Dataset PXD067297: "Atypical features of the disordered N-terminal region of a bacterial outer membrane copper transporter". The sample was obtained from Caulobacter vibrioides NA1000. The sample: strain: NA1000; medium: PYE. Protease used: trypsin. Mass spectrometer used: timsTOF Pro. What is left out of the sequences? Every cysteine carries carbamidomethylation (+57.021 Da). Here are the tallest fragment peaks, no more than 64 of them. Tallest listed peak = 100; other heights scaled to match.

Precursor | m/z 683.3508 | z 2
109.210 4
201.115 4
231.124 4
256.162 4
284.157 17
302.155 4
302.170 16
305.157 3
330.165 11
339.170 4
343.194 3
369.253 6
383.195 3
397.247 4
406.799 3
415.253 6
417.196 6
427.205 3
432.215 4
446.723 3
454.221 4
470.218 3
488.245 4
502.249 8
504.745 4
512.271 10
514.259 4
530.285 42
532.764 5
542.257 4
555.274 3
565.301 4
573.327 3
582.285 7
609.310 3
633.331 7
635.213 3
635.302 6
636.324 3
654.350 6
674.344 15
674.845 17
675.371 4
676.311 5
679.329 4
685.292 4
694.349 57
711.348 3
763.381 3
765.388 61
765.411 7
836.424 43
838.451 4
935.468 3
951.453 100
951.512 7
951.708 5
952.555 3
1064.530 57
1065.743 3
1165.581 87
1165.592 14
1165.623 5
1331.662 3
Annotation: 284.157 -> b3-H2O, 302.170 -> b3, 330.165 -> int. TID, 383.195 -> y6²⁺, 397.247 -> b4-H2O, 415.253 -> b4, 432.215 -> y3, 512.271 -> b5-H2O, 514.259 -> y4-NH3, 530.285 -> b5, 532.764 -> y9²⁺, 654.350 -> b7-H2O, 674.344 -> p-H2O²⁺, 674.845 -> p-NH3²⁺, 694.349 -> y5, 765.388 -> y6, 836.424 -> y7, 951.453 -> y8, 1064.530 -> y9, 1165.581 -> y10
Top hit: TVTIDAAYVQER (almost certain)
PTMs: none; Monoisotopic mass: 1364.6936 Da; Mass error: -4.8 ppm; Explained intensity: 74%; Bonds covered: 7 of 11; Protein match: ATP-dependent protease ATPase subunit HslU (hslU, B8GW06); Position in protein: 404-415; Species: Caulobacter vibrioides; Precursor neutral mass: 1364.687 Da; Peptide ends: one end was not made by the enzyme; Order not fixed by the main ion series: T1-V2, Y8-V9, Q10-R12